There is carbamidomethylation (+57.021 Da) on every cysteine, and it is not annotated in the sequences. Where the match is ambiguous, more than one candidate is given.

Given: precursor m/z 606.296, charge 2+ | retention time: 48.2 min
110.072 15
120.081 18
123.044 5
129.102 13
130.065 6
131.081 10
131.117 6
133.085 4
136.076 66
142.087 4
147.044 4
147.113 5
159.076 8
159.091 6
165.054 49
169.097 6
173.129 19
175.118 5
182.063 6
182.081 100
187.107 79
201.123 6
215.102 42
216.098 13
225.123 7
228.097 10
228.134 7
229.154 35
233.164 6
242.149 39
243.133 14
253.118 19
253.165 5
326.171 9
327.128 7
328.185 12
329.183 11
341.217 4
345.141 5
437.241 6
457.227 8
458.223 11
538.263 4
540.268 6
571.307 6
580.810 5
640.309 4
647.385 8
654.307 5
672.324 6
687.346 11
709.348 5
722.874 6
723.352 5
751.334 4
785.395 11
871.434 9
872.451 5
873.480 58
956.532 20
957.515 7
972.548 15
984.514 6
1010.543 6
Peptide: DVLETNLSSAY
Estimated probability: 0.99
PTMs: none; Elemental formula: C52H82N12O21; Calculated monoisotopic mass: 1210.5717 Da; Intensity explained: 42%; Bonds covered: 8 of 10; Specificity: one end was not made by the enzyme; Order not fixed by the main ion series: D1-V2
Fragment ions: imm(Y) = 136.076; y1 = 182.081; a2 = 187.107; b2 = 215.102; y2 = 253.118; internal ETN-H2O = 327.128; b3 = 328.185; internal TNL = 329.183; internal ETN = 345.141; b4 = 457.227; internal LETN = 458.223; y5 = 540.268; y6 = 654.307; b6 = 672.324; b7 = 785.395

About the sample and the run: Peptides were generated by digestion with trypsin. Fragment spectra were generated by HCD and measured on Q Exactive.